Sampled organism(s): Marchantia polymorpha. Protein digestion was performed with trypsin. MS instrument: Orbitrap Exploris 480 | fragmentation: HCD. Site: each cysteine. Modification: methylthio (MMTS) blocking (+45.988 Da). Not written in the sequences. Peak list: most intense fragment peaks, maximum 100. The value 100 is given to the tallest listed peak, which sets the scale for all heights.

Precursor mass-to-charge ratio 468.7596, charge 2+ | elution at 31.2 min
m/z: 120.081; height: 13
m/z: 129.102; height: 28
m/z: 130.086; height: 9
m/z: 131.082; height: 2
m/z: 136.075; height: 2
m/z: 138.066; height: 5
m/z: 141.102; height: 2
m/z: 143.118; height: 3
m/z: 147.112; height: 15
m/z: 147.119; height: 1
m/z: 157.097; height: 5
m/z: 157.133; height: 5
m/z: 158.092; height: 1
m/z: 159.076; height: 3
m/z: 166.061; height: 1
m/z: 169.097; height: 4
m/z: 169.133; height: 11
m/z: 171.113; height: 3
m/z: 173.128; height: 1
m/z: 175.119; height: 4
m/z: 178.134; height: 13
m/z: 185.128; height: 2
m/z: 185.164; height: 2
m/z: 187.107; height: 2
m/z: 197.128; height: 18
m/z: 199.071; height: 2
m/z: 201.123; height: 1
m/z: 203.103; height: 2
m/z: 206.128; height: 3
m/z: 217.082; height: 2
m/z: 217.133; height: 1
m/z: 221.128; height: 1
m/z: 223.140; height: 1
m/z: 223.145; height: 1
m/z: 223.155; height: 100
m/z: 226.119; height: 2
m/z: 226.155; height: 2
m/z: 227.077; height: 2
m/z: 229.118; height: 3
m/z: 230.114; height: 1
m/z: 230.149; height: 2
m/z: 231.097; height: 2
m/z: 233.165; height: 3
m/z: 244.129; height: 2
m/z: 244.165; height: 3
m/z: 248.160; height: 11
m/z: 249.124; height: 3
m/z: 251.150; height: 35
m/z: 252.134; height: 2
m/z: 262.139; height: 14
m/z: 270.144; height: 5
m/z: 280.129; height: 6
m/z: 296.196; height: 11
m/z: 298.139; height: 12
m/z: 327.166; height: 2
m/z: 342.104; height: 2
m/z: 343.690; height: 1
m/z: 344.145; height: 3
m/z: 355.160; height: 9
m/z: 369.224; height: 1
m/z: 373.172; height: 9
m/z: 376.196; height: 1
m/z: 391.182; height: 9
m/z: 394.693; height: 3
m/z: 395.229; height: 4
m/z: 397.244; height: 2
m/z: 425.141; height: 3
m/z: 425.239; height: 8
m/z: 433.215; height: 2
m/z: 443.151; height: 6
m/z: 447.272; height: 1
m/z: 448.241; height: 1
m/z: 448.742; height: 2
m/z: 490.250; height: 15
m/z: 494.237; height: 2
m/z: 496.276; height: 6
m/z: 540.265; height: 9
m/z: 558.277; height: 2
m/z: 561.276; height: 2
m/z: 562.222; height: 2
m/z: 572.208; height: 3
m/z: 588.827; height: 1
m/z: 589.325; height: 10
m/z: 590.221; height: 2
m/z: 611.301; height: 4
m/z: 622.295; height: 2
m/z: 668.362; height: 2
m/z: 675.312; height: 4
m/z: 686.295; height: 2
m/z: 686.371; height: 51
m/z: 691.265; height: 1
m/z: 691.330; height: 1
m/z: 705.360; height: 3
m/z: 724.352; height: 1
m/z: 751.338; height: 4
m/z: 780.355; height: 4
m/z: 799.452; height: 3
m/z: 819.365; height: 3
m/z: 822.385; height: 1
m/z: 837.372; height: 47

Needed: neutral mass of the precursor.
The expression (m/z − 1.00728) × 2 evaluates to 935.505 Da.

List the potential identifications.
HIPVVEDK (prob. 0.99)

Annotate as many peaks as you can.
223.155: a2
686.371: y6
251.150: b2
129.102: y1-H2O
197.128: int(PV)
147.112: y1
490.250: y4
262.139: y2
296.196: int(PVV)
169.133: int(PV-CO)
373.172: y3-H2O
391.182: y3
130.086: y1-NH3
540.265: int(PVVED)
425.239: int(PVVE)
799.452: y7
229.118: int(VE)
344.145: int(VED)
244.129: y2-H2O
668.362: y6-H2O
201.123: int(VE-CO)
447.272: b4
343.690: y6 2+

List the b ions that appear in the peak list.
b2 and b4.

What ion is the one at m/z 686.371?
m/z 686.371 is identified as y6, representing the last 6 residues (PVVEDK), charge 1+.

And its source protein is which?
CBS domain-containing protein (AXG93_4751s1240, A0A176VE52), residues 157 to 164.

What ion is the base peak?
That's a2 at m/z 223.155, in other words the first 2 residues (HI), charge 1+, minus CO.